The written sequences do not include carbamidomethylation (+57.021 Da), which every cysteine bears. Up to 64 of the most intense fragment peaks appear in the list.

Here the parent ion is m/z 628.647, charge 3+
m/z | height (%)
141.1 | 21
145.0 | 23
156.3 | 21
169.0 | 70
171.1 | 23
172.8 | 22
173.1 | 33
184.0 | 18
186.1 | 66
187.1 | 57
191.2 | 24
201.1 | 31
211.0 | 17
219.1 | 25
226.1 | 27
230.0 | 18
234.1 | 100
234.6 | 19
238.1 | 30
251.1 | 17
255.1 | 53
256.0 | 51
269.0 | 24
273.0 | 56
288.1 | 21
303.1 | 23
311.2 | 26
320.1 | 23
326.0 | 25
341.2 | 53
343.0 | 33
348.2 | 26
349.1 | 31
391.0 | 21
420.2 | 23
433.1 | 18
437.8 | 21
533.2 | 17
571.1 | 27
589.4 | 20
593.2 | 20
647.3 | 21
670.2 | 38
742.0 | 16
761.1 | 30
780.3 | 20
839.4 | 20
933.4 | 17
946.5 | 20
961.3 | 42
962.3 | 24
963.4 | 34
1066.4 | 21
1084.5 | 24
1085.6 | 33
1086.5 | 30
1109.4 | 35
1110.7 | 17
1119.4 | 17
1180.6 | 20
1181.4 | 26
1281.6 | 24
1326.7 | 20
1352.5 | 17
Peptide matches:
#1 ANSLFATAFYQHLADSK	secure, 99%
Intensity explained: 29%
Bond coverage: 7 of 16
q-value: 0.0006
Measured neutral mass: 1882.919 Da
Order taken from the database: A1-N2, L4-F9, Y10-Q11, H12-L13, S16-K17
Ions assigned:
234.1	y2
349.1	y3
420.2	y4
670.2	y6
961.3	y8
186.1	b2
273.0	b3
780.3	y7-H2O
169.0	b2-NH3
255.1	b3-H2O
533.2	y5 or b5
962.3	y8 isotope

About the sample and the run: Protein cleavage by trypsin. Which fragmentation method? HCD. Low-resolution MS/MS; allow 0.5 m/z on fragment masses.